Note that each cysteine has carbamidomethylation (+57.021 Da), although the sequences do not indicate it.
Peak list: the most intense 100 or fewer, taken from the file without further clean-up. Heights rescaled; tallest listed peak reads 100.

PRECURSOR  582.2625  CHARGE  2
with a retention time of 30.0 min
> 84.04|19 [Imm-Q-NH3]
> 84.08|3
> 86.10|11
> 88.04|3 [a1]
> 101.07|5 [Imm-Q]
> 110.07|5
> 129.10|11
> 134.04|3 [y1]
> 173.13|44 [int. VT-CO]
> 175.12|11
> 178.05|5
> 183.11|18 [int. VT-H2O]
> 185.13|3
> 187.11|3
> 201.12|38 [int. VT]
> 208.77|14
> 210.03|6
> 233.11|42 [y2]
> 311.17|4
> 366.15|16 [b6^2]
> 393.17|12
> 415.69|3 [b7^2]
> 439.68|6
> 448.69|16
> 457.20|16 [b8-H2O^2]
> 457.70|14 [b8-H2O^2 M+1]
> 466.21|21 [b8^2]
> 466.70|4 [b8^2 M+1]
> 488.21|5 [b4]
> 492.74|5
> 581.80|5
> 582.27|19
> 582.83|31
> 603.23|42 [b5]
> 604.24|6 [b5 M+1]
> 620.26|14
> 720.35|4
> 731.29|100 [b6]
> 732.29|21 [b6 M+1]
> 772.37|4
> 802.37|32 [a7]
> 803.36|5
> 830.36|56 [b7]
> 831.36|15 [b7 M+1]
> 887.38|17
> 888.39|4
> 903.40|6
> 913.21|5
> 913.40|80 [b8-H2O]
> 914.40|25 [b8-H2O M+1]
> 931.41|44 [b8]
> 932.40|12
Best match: DRTDDQVTVD
Confidence: 0.99
PTMs: none
Elemental formula: C45H74N14O22
Share of listed intensity explained: 74%
Cleavages seen: 6 of 9
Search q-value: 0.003
From protein: Isocitrate dehydrogenase [NADP] (RAM_04255, A0A9R0U699)
Position in protein: 50-59
Protein's organism: Amycolatopsis mediterranei
Precursor neutral mass: 1162.510 Da
Specificity: one end was not made by the enzyme
Order taken from the database: D1-D4

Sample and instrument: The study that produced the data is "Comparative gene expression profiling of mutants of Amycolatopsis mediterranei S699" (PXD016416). Species of origin: Amycolatopsis mediterranei S699. Sample details: material: cells. The protein sample was treated with trypsin for digestion. Instrument of acquisition: Q Exactive.